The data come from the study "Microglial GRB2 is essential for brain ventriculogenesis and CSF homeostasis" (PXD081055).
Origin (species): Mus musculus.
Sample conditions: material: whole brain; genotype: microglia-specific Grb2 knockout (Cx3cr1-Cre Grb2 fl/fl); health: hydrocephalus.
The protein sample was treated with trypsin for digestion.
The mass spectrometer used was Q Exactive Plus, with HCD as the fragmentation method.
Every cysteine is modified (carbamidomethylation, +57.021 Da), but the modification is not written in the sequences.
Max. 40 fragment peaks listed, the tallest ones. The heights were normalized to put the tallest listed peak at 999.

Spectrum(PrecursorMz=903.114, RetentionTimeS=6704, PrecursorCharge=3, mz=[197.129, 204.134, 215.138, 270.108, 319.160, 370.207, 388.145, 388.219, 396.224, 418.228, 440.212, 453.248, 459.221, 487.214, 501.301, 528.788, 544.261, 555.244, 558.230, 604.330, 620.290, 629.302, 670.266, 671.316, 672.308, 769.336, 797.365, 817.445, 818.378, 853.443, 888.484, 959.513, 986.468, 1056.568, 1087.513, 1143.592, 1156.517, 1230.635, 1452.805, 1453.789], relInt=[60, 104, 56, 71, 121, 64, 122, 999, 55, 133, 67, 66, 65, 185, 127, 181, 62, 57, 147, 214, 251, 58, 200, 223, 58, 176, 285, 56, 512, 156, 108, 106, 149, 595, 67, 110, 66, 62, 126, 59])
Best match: ANSDVPGDVADDVPVAQETVQVIPGSK
Match confidence: low, 60%
Runners-up: none close
Measured neutral mass: 2706.320 Da
Assignments: 270.108 [internal-PGD] | 370.207 [y4-H2O] | 388.145 [b4] | 388.219 [y4] | 396.224 [internal-PVAQ] | 440.212 [internal-PGDVA] | 459.221 [a5] | 487.214 [b5] | 501.301 [y5] | 1452.805 [y14]